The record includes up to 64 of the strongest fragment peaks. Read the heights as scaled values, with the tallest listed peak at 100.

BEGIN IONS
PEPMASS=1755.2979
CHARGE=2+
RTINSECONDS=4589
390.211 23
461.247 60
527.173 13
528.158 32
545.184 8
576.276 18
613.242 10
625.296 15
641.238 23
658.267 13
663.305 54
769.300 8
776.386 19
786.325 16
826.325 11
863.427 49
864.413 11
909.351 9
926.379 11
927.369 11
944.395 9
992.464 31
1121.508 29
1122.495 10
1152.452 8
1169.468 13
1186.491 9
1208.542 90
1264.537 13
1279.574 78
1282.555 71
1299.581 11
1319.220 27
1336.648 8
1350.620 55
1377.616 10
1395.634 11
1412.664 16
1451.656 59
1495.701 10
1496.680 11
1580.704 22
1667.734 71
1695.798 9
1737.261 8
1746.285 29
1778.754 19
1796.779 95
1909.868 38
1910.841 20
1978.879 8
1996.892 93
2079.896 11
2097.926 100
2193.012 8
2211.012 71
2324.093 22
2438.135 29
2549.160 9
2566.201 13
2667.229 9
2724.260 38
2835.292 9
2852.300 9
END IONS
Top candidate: QADDDIQGTQNLLTSIESETAASEESLSN[+0.9840]ASQR (99%)
Modified residues: deamidation on N29
Calculated mass: 3508.5925 Da
Intensity explained: 91%
Bond coverage: 26 of 32
Measured neutral mass: 3508.581 Da
Order taken from the database: Q1-D5, S31-R33
Assigned peaks:
| m/z | ion |
|---|---|
| 390.211 | y3 |
| 461.247 | y4 |
| 576.276 | y5 |
| 663.305 | y6 |
| 776.386 | y7 |
| 863.427 | y8 |
| 992.464 | y9 |
| 1121.508 | y10 |
| 1208.542 | y11 |
| 1279.574 | y12 |
| 1350.620 | y13 |
| 1451.656 | y14 |
| 1580.704 | y15 |
| 1667.734 | y16 |
| 1796.779 | y17 |
| 1909.868 | y18 |
| 1996.892 | y19 |
| 2097.926 | y20 |
| 2211.012 | y21 |
| 2324.093 | y22 |
| 2438.135 | y23 |
| 2566.201 | y24 |
| 2667.229 | y25 |
| 2724.260 | y26 |
| 2852.300 | y27 |
| 545.184 | b5 |
| 658.267 | b6 |
| 786.325 | b7 |
| 944.395 | b9 |
| 1186.491 | b11 |
| 1299.581 | b12 |
| 1412.664 | b13 |
| 1778.754 | y17-H2O |
| 1978.879 | y19-H2O |
| 2079.896 | y20-H2O |
| 2193.012 | y21-H2O |
| 2549.160 | y24-NH3 |
| 2835.292 | y27-NH3 |
| 527.173 | b5-H2O |
| 528.158 | b5-NH3 |
| 641.238 | b6-NH3 |
| 769.300 | b7-NH3 |
| 826.325 | b8-NH3 |
| 926.379 | b9-H2O |
| 927.369 | b9-NH3 |
| 1169.468 | b11-NH3 |
| 1282.555 | b12-NH3 |
| 1395.634 | b13-NH3 |
| 1495.701 | b14-H2O |
| 1496.680 | b14-NH3 |
| 1695.798 | b16-H2O |
| 1746.285 | prec-H2O^2+ |

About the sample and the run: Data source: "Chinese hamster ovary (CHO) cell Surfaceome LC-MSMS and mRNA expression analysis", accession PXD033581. This sample is of Cricetulus griseus origin. The sample: strain: CHO cells; material: cells; extract: cell surface capture N-glycopeptides (biotin hydrazide, streptavidin, PNGaseF release). For digestion, trypsin was used. Acquisition instrument: Q Exactive HF-X.